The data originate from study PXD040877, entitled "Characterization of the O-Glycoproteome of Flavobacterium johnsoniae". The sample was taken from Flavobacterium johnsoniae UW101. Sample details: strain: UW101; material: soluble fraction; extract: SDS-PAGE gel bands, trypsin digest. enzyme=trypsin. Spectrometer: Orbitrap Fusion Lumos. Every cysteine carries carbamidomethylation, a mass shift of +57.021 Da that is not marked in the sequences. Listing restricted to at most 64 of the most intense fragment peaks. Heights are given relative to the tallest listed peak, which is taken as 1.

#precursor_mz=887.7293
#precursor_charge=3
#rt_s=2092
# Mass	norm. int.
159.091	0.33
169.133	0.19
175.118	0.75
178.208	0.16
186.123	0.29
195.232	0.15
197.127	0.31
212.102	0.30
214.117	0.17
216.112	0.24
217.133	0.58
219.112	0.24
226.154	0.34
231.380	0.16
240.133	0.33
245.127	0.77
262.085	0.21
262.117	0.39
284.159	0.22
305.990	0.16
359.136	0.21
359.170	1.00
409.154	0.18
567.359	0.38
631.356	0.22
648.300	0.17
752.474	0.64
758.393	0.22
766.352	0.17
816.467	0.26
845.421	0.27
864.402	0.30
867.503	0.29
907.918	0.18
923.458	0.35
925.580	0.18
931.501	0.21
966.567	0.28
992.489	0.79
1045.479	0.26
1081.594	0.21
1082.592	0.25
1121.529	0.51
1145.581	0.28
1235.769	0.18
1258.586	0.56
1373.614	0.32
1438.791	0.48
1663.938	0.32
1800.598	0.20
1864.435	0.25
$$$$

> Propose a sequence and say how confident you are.
FNM[+15.9949]FQYSPVSADHEFSAHFIDR
Certainty: near certain, 99%

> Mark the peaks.
| m/z | ion |
|---|---|
| 175.118 | y1 |
| 758.393 | y6 |
| 845.421 | y7 |
| 992.489 | y8 |
| 1121.529 | y9 |
| 1258.586 | y10 |
| 1373.614 | y11 |
| 766.352 | y13++ |
| 864.402 | y15++ |
| 907.918 | y16++ |
| 262.117 | b2 |
| 409.154 | b3 |
| 284.159 | int. SPV |